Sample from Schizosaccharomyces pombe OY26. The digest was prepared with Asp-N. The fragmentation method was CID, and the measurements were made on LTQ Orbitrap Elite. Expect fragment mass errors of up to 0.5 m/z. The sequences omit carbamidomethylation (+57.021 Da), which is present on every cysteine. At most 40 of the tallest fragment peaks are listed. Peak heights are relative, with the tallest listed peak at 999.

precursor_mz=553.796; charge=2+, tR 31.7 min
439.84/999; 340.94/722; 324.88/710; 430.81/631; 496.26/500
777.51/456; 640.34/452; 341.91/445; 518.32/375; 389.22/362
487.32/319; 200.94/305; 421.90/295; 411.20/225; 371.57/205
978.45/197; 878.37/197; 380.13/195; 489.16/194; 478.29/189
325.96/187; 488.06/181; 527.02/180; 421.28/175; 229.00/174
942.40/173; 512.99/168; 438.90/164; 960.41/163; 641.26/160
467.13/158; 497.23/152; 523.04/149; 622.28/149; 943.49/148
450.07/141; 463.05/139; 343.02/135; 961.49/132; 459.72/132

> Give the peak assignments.
411.20 is y3 +TYK | 640.34 is y5 +TK | 777.51 is y6 +H | 389.22 is y6^2+ | 878.37 is y7 +T | 439.84 is y7^2+ | 496.26 is y8^2+ +L | 229.00 is b2 +DL | 467.13 is b4 +TH | 960.41 is b8 | 622.28 is y5-18 | 942.40 is b8-18 | 200.94 is a2 | 641.26 is y5 13C

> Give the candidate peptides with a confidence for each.
DLTHTKTYK
Est. probability: 99%

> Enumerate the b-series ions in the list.
b2, b4 and b8.